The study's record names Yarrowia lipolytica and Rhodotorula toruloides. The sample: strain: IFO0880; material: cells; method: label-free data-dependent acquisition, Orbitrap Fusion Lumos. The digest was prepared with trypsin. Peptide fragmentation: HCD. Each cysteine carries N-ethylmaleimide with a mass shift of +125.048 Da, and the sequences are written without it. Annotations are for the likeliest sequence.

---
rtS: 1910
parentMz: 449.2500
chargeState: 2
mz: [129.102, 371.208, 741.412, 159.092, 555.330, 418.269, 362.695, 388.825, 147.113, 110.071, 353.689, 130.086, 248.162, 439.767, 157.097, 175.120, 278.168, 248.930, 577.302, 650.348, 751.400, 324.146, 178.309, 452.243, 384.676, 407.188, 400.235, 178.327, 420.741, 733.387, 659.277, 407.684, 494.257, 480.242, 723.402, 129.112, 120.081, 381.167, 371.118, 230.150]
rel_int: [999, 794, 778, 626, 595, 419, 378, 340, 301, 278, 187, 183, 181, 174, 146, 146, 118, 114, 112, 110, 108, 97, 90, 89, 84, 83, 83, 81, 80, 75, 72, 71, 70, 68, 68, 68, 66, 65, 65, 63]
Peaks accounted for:
m/z 147.113: y1
m/z 248.162: y2
m/z 418.269: y4
m/z 555.330: y5
m/z 278.168: y5^2
m/z 741.412: y6
m/z 371.208: y6^2
m/z 420.741: y7^2
m/z 157.097: b2
m/z 480.242: b4
m/z 650.348: b6
m/z 751.400: b7
m/z 130.086: y1-NH3
m/z 230.150: y2-H2O
m/z 723.402: y6-H2O
m/z 362.695: y6-NH3^2
m/z 733.387: b7-H2O
m/z 129.102: a2
m/z 452.243: a4
m/z 324.146: internal WH
m/z 381.167: internal WHG
m/z 494.257: internal WHGL
m/z 110.071: imm(H)
m/z 159.092: imm(W)
Putative IDs:
1) GVWHGLTK (confidence 99%)
Theoretical neutral mass: 896.4868 Da; Error: -1.5 ppm; Matched intensity: 78%; Precursor neutral mass: 896.485 Da; Stretches of unproven order: G5-L6